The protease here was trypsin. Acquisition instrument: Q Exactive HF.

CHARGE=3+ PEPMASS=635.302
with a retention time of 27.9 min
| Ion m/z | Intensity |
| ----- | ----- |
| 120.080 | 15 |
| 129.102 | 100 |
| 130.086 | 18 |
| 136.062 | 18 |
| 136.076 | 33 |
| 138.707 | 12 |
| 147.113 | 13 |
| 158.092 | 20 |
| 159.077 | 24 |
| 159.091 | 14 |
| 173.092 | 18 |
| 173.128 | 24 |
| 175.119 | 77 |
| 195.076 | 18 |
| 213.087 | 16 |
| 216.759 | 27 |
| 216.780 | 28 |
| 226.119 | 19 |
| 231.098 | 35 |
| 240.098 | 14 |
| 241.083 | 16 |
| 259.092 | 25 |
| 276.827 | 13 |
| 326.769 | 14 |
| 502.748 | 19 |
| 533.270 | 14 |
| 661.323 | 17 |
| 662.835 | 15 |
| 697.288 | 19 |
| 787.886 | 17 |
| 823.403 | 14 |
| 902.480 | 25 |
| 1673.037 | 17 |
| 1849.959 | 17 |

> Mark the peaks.
175.119 y1 +R; 533.270 y4 +QTE; 661.323 y5 +Q; 902.480 y7 +LQ; 662.835 y10++ +HRE; 787.886 y12++ +SY; 823.403 y13++ +A; 259.092 b2 +EE; 158.092 y1-NH3; 241.083 b2-H2O; 231.098 a2; 136.076 imm Y

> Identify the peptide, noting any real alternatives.
EEASYHRELQQQTER
Chance of being right: 99%
Lower-ranked matches: -

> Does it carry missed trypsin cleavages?
1 (after R7).

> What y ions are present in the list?
y1, y4, y5, y7, y10, y12 and y13.

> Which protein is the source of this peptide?
Tubulin-specific chaperone A (An05g00810, A0A254U7Q2, Aspergillus niger), residues 20 to 34 (not unique: other genes encoding it, 6).